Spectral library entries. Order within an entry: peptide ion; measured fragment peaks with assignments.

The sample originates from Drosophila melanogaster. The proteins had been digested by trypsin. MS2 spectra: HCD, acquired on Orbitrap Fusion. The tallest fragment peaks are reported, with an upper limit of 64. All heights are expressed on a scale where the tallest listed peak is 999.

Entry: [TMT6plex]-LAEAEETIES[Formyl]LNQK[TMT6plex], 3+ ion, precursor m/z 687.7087
m/z:1284.653 | height:166
m/z:1215.625 | height:64 | ion:b9
m/z:1088.618 | height:43 | ion:y7
m/z:1086.584 | height:61 | ion:b8
m/z:975.530 | height:267 | ion:y6
m/z:973.503 | height:804 | ion:b7
m/z:973.418 | height:44
m/z:958.506 | height:152 | ion:y6-17
m/z:955.492 | height:777 | ion:b7-18
m/z:945.513 | height:108 | ion:a7
m/z:937.483 | height:40
m/z:929.479 | height:137
m/z:872.455 | height:849 | ion:b6
m/z:846.487 | height:255 | ion:y5
m/z:844.460 | height:158 | ion:a6
m/z:829.462 | height:76 | ion:y5-17
m/z:828.478 | height:47 | ion:y5-18
m/z:811.447 | height:51
m/z:743.413 | height:999 | ion:b5
m/z:731.464 | height:123 | ion:y4
m/z:715.417 | height:161 | ion:a5
m/z:714.432 | height:46 | ion:y4-17
m/z:629.346 | height:78
m/z:618.377 | height:610 | ion:y3
m/z:614.370 | height:749 | ion:b4
m/z:601.351 | height:198 | ion:y3-17
m/z:586.376 | height:47 | ion:a4
m/z:584.326 | height:44
m/z:543.333 | height:525 | ion:b3
m/z:520.795 | height:102
m/z:515.339 | height:45 | ion:a3
m/z:504.334 | height:367 | ion:y2
m/z:487.306 | height:131 | ion:y2-17
m/z:487.255 | height:139
m/z:478.250 | height:152
m/z:473.328 | height:58
m/z:414.291 | height:120 | ion:b2
m/z:376.275 | height:618 | ion:y1
m/z:372.210 | height:67
m/z:343.253 | height:183 | ion:b1
m/z:324.118 | height:73
m/z:313.243 | height:42
m/z:312.155 | height:94
m/z:292.174 | height:46
m/z:271.660 | height:39
m/z:259.092 | height:52 | ion:int(EE)
m/z:243.134 | height:87 | ion:int(IE)
m/z:241.081 | height:92 | ion:int(EE-18)
m/z:230.169 | height:465 | ion:intact tag
m/z:229.118 | height:48 | ion:int(S[Formyl]L)
m/z:227.964 | height:64
m/z:215.138 | height:119 | ion:int(TI)
m/z:213.086 | height:178
m/z:201.087 | height:99 | ion:int(AE)
m/z:199.071 | height:52
m/z:195.076 | height:96
m/z:187.144 | height:185 | ion:int(TI-28)
m/z:185.092 | height:54
m/z:183.112 | height:115
m/z:181.060 | height:48
m/z:169.133 | height:50
m/z:167.081 | height:55
m/z:136.075 | height:41
m/z:120.081 | height:51
Confidence: 90%

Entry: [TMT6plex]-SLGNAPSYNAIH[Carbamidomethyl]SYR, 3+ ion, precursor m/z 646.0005
m/z:1968.199 | height:142
m/z:1603.732 | height:180
m/z:1264.601 | height:196 | ion:y10
m/z:1167.319 | height:146
m/z:1136.623 | height:166
m/z:1133.587 | height:163 | ion:b9
m/z:917.459 | height:375 | ion:y7
m/z:910.301 | height:145
m/z:902.783 | height:168
m/z:875.488 | height:322
m/z:856.471 | height:220 | ion:b7
m/z:803.414 | height:162 | ion:y6
m/z:788.455 | height:304
m/z:672.388 | height:905 | ion:b5
m/z:644.391 | height:284 | ion:a5
m/z:619.294 | height:524 | ion:y4
m/z:601.348 | height:999 | ion:b4
m/z:573.356 | height:170 | ion:a4
m/z:487.307 | height:640 | ion:b3
m/z:486.602 | height:166
m/z:449.722 | height:151
m/z:433.298 | height:163
m/z:430.286 | height:152 | ion:b2
m/z:425.214 | height:189 | ion:y3
m/z:376.276 | height:121
m/z:362.714 | height:161
m/z:351.166 | height:144
m/z:348.156 | height:157 | ion:int(PSY)
m/z:310.151 | height:292 | ion:y4^2+
m/z:296.323 | height:138
m/z:286.502 | height:138
m/z:278.114 | height:177 | ion:int(YN)
m/z:266.656 | height:125
m/z:230.170 | height:934 | ion:intact tag
m/z:227.960 | height:645
m/z:227.003 | height:132
m/z:207.912 | height:127
m/z:187.434 | height:116
m/z:185.092 | height:256 | ion:int(PS)
m/z:185.041 | height:118
m/z:175.119 | height:269 | ion:y1
m/z:169.527 | height:133
m/z:167.093 | height:525
m/z:164.795 | height:117
m/z:136.076 | height:859 | ion:immonium Y
m/z:135.479 | height:136
m/z:118.389 | height:140
m/z:116.075 | height:145
Confidence: 90%

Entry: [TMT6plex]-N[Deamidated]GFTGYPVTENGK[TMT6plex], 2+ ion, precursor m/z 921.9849
m/z:1555.301 | height:163
m/z:1544.462 | height:108
m/z:1498.779 | height:135 | ion:y12
m/z:1486.768 | height:108
m/z:973.549 | height:367 | ion:y7
m/z:910.488 | height:94
m/z:870.420 | height:327 | ion:b6
m/z:842.424 | height:268 | ion:a6
m/z:821.660 | height:104
m/z:777.429 | height:230 | ion:y5
m/z:730.429 | height:439
m/z:707.357 | height:142 | ion:b5
m/z:694.323 | height:117
m/z:638.657 | height:92
m/z:606.577 | height:97
m/z:547.341 | height:151 | ion:y3
m/z:521.290 | height:143 | ion:a3
m/z:433.296 | height:171 | ion:y2
m/z:376.276 | height:318 | ion:y1
m/z:364.444 | height:98
m/z:356.704 | height:117
m/z:352.930 | height:98
m/z:350.024 | height:98
m/z:345.196 | height:665 | ion:b1
m/z:344.893 | height:91
m/z:273.212 | height:152
m/z:248.180 | height:202
m/z:246.132 | height:97
m/z:230.170 | height:999 | ion:intact tag
m/z:230.077 | height:213
m/z:227.966 | height:182
m/z:227.956 | height:334
m/z:208.482 | height:90
m/z:175.119 | height:196
m/z:173.357 | height:84
m/z:173.150 | height:90
m/z:164.584 | height:90
m/z:136.075 | height:166 | ion:immonium Y
m/z:120.081 | height:146 | ion:immonium F
m/z:110.071 | height:100
Confidence: 99%

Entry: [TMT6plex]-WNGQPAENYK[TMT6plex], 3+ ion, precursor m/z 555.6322
m/z:1555.529 | height:67
m/z:1491.606 | height:82
m/z:1160.062 | height:54
m/z:950.506 | height:65 | ion:y6
m/z:853.462 | height:163 | ion:y5
m/z:836.435 | height:104 | ion:y5-17
m/z:782.423 | height:376 | ion:y4
m/z:765.402 | height:90 | ion:y4-17
m/z:764.415 | height:75 | ion:y4-18
m/z:755.938 | height:78
m/z:754.439 | height:69
m/z:715.371 | height:999 | ion:b4
m/z:690.213 | height:50
m/z:687.376 | height:541 | ion:a4
m/z:653.382 | height:406 | ion:y3
m/z:636.354 | height:126 | ion:y3-17
m/z:604.340 | height:489
m/z:587.314 | height:478 | ion:b3
m/z:552.999 | height:54
m/z:539.338 | height:421 | ion:y2
m/z:537.403 | height:48
m/z:530.294 | height:311 | ion:b2
m/z:502.297 | height:81 | ion:a2
m/z:477.322 | height:51
m/z:475.759 | height:66 | ion:y6^2+
m/z:458.256 | height:79
m/z:433.273 | height:49
m/z:416.249 | height:187 | ion:b1
m/z:376.275 | height:794 | ion:y1
m/z:375.692 | height:54
m/z:370.763 | height:45
m/z:369.591 | height:53
m/z:358.534 | height:42
m/z:349.184 | height:81
m/z:312.802 | height:48
m/z:306.143 | height:51
m/z:298.139 | height:191 | ion:int(PAE)
m/z:294.160 | height:128
m/z:293.668 | height:58
m/z:285.647 | height:82
m/z:271.650 | height:209
m/z:268.652 | height:53
m/z:265.649 | height:52
m/z:251.652 | height:95
m/z:248.181 | height:47
m/z:247.472 | height:42
m/z:234.090 | height:49
m/z:230.169 | height:770 | ion:intact tag
m/z:227.963 | height:245
m/z:186.153 | height:55
m/z:186.087 | height:104 | ion:int(GQ)
m/z:176.159 | height:62
m/z:175.119 | height:64
m/z:173.150 | height:68
m/z:172.071 | height:62 | ion:int(NG)
m/z:169.945 | height:44
m/z:169.097 | height:410 | ion:int(PA)
m/z:156.076 | height:87
m/z:143.117 | height:59
m/z:141.102 | height:416 | ion:int(PA-28)
m/z:136.075 | height:307 | ion:immonium Y
m/z:133.964 | height:58
m/z:122.217 | height:44
m/z:110.071 | height:179
Confidence: 99%